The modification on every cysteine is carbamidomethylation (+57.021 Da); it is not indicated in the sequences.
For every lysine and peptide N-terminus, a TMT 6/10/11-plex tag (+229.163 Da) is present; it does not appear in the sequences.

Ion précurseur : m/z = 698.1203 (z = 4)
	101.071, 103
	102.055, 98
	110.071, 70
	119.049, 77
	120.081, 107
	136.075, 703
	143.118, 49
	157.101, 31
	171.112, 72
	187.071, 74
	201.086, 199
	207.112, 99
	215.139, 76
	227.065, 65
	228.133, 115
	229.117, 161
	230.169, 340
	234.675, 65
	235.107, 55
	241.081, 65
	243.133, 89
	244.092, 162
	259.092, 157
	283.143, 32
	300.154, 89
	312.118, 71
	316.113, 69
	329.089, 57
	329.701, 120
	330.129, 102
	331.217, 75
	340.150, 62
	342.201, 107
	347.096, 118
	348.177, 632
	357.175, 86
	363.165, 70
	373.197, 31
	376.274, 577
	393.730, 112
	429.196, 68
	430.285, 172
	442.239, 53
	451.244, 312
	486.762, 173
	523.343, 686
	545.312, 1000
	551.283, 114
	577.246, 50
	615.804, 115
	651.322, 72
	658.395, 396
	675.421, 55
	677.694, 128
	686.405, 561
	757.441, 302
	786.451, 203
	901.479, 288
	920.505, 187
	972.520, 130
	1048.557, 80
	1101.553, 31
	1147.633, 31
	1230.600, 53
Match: TVDLQDAEEAVELVQYAYFK (99%)
Modifications: only the fixed ones | Chemical formula: C122[13C]8H199N25[15N]2O40 | Precursor error: -2.0 ppm | Backbone bonds with an ion: 16 of 19 | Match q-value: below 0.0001 | Taxon: Mus musculus | Stretches of unproven order: A10-L13
Matched peaks:
mz,ion
545.312,b3
136.075,imm Y
523.343,y2
376.274,y1
686.405,y3
658.395,b4
230.169,cleaved tag
757.441,y4
901.479,b6
786.451,b5
201.086,internal AE
920.505,y5
430.285,b2
244.092,internal QD
229.117,internal DL
259.092,internal EE
972.520,b7
228.133,internal VQ
120.081,imm F
342.201,internal VEL
101.071,imm Q
330.129,internal AEE
207.112,internal YA-CO
102.055,imm E
300.154,internal EAV
243.133,internal EL
357.175,internal DLQ
1048.557,y6
215.139,internal EL-CO
331.217,b1
187.071,internal DA
171.112,internal AV
312.118,internal AEE-H2O
363.165,internal QYA
316.113,internal DAE
429.196,internal EEAV
241.081,internal EE-H2O
235.107,internal YA
1230.600,b9
143.118,internal AV-CO
1147.633,y7
1101.553,b8

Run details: The sample was sourced from Mus musculus. Experimental condition: material: CD4+ T cell blasts; extract: streptavidin affinity purification; mixed: p110δ-AviTag vs control pull-down, unstimulated vs TCR-stimulated. For digestion, trypsin was used. Acquisition: HCD on Q Exactive Plus.